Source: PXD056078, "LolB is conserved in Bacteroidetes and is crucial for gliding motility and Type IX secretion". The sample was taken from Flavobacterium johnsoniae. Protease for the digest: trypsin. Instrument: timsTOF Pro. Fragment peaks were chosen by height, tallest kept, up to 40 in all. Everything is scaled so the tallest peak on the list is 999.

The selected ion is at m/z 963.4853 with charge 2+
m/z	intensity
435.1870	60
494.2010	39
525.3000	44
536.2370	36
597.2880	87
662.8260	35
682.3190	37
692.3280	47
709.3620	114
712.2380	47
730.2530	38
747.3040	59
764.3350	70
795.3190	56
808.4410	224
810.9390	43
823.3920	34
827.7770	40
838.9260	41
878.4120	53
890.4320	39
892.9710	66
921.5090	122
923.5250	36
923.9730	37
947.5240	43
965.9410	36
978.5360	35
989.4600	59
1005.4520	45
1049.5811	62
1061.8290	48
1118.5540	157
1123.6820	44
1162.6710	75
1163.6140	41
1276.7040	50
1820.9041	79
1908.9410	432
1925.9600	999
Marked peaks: y(4) 435.1870, b(10)²⁺ 525.3000, y(5) 536.2370, b(6)-NH3 692.3280, b(6) 709.3620, y(7)-NH3 747.3040, y(7) 764.3350, b(7) 808.4410, b(8) 921.5090, b(9) 978.5360, y(10) 1005.4520, b(10) 1049.5811, y(11) 1118.5540, b(11) 1162.6710, b(12) 1276.7040, b(17) 1820.9041
Candidate: SNH[Carbamidomethyl]VTIVLGAINNTQSNS (0.70); alternatively anything else (0.30)
Measured neutral mass: 1924.956 Da